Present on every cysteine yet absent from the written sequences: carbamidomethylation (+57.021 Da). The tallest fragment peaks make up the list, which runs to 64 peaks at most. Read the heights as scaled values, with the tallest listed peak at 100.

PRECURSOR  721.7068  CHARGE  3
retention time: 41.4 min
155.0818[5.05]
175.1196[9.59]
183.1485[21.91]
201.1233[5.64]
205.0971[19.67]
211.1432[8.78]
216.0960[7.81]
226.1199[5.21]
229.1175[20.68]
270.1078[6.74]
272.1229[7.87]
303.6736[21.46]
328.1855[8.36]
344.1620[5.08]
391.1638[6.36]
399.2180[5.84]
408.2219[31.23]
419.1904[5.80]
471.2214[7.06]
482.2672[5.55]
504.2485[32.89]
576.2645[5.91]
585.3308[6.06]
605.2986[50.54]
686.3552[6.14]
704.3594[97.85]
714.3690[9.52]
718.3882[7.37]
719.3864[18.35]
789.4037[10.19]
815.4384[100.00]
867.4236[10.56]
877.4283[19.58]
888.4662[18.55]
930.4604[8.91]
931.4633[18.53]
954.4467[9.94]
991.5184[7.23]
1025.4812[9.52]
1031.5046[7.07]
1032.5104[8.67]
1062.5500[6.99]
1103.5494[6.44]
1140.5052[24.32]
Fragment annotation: y1 (175.12), int. PL-CO (183.15), int. PL (211.14), b2 (216.10), b3 (344.16), y8-H2O(2+) (399.22), y8(2+) (408.22), y5 (504.25), b5 (585.33), y6 (605.30), b6 (714.37), y7 (718.39), y8 (815.44), b7 (877.43), y9 (930.46), y10 (1031.50), y10 isotope (1032.51)
Proposed peptide: TNQKLEYLAATDPLTGASNR - 99%
Mods: none; Elemental formula: C92H151N27O33; Calculated mass: 2162.0968 Da; Explained intensity: 48%; Cleavages seen: 12 of 19; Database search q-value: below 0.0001; Stretches of unproven order: T1-N2, K4-L5, L8-A10, G16-N19
Apparently also in the isolation window: FGVDASYPPFESK, charge 2, m/z 722.34; its peaks: b2 (205.10), b4 (419.19), y6 (704.36), y7 (867.42), y8 (954.45)

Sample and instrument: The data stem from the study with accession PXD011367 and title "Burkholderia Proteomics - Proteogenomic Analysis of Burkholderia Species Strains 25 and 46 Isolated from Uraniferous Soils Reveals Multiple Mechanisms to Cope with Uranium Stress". The sample was prepared from Burkholderia sp. H5.7(2011). Experimental condition: strain: SRS-46; genome: SAMN08567954; material: cells; treatment: uranyl nitrate; dose: 1000 µM uranium; time: 1 day; medium: 4 M medium with 0.04% yeast extract. Peptides were produced with trypsin as the protease. Instrument = Q Exactive.